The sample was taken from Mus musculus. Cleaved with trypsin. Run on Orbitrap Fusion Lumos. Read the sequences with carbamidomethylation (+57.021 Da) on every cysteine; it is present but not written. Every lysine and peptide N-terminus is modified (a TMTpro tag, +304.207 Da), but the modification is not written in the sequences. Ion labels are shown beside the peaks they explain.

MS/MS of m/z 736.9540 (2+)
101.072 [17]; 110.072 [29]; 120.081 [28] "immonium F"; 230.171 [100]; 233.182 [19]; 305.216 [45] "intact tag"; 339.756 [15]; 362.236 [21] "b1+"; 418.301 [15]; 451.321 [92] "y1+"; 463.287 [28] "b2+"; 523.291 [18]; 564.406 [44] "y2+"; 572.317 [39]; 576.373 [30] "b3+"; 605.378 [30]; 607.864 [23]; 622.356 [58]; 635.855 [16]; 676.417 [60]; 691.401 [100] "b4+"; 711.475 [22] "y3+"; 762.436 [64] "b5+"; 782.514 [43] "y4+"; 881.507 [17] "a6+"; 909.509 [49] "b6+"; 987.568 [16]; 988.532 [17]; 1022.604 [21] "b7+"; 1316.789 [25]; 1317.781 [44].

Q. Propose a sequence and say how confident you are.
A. GTLDAFLK
Probability: 0.99

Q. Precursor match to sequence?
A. Computed m/z 736.9521, giving +2.6 ppm error.

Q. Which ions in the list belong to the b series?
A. b1, b2, b3, b4, b5, b6 and b7.

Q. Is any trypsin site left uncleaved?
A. No missed cleavages.